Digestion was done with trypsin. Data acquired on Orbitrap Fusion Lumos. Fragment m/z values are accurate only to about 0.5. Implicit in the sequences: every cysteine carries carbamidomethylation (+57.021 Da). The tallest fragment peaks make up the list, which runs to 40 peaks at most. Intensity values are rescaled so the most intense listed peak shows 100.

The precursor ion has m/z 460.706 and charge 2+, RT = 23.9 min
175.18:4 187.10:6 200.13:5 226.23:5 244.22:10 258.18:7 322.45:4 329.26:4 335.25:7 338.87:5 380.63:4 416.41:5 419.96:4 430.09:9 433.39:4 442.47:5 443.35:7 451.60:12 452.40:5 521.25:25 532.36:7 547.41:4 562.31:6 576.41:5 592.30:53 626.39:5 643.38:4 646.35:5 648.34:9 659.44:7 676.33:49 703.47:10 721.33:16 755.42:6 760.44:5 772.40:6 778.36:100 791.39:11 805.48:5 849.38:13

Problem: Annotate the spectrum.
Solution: y1 at 175.18, y2 at 335.25, y3 at 521.25, y4 at 592.30, y5 at 721.33, y6 at 778.36, y7 at 849.38, b3 at 200.13, b4 at 329.26, y6-H2O at 760.44, p-H2O++ at 451.60

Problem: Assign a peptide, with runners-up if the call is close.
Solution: AAGEAWCR 0.99